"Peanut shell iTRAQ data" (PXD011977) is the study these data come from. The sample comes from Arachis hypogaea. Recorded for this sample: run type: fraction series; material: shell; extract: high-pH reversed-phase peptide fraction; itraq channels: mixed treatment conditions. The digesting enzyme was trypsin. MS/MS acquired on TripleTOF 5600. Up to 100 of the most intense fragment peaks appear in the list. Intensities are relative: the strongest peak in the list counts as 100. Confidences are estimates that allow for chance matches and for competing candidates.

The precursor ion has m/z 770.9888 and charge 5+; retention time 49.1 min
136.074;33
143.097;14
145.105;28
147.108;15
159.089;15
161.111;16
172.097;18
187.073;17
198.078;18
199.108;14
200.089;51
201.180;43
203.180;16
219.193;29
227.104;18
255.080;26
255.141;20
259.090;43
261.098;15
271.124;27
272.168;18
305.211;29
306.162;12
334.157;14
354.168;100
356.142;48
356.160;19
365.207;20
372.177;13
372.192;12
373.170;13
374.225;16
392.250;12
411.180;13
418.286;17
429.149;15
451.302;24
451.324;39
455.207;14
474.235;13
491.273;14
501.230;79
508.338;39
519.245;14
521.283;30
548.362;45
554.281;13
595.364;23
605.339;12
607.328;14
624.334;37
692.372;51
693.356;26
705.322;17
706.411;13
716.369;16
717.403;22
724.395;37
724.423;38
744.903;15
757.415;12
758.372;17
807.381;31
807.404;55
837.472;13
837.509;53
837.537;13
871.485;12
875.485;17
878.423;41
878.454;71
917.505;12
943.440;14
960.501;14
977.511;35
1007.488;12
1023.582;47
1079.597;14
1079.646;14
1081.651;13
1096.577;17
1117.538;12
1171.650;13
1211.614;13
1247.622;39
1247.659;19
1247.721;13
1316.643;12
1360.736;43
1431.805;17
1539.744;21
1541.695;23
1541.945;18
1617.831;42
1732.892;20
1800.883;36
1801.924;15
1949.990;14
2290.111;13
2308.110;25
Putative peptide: (itraq8)-TDSRPSIAN(deam)LAGENSFIDNLPEEVVANSYGLPR
Reliability: low
Precursor neutral mass: 3849.908 Da
Ion assignments: 136.074 imm Y, 255.141 y2-NH3+, 272.168 y2+, 305.211 cleaved tag, 521.283 b2+, 605.339 y5+, 624.334 b9++, 692.372 y6+, 744.903 b12++, 878.423 y16-NH3++, 1117.538 y20++, 1247.659 b9+, 1316.643 y12-NH3+, 1360.736 b10+, 1617.831 b13+, 1800.883 b15-H2O+, 2290.111 b19-H2O+, 2308.110 b19+